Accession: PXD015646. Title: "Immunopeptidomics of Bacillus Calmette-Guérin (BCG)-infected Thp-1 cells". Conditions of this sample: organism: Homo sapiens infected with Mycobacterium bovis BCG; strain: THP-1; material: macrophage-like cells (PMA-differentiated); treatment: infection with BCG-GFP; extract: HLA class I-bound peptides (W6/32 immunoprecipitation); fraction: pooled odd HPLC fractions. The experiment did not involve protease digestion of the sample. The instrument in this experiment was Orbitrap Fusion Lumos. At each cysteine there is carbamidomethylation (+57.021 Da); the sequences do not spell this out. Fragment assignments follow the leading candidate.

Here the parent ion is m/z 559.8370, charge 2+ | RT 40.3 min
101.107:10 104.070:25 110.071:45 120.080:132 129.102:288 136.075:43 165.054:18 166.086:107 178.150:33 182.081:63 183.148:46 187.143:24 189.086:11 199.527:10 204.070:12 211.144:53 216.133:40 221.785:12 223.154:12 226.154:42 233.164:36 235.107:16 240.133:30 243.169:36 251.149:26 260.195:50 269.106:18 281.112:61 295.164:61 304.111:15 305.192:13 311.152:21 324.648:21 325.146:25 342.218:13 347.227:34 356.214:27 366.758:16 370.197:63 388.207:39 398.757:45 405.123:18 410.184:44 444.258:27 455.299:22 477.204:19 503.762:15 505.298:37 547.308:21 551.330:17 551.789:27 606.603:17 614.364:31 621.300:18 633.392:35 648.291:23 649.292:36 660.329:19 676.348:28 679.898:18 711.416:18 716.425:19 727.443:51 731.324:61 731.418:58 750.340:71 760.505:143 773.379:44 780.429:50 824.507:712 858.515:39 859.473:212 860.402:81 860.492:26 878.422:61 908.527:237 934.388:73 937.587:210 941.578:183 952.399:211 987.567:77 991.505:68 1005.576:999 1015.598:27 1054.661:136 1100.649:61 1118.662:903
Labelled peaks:
m/z 182.081: y1 +Y
m/z 295.164: y2 +L
m/z 505.298: y4 +PL
m/z 633.392: y5 +K
m/z 780.429: y6 +M(ox)
m/z 908.527: y7 +K
m/z 1005.576: y8 +P
m/z 211.144: b2 +LP
m/z 614.364: b5 +KM(ox)K
m/z 711.416: b6 +P
m/z 356.214: b6²⁺
m/z 824.507: b7 +L
m/z 937.587: b8 +L
m/z 941.578: y8-CH4SO
m/z 760.505: b7-CH4SO
m/z 183.148: a2
m/z 551.330: parent-NH3²⁺
m/z 1118.662: parent
m/z 101.107: Imm-K
m/z 136.075: Imm-Y
ID: LPKM(ox)KPLLY
Assignment confidence: confident
Elemental formula: C54H91N11O12S | Matched intensity: 55% | Backbone bonds with an ion: 8 of 8 | Precursor neutral mass: 1117.659 Da | Residues whose order the peaks leave open: none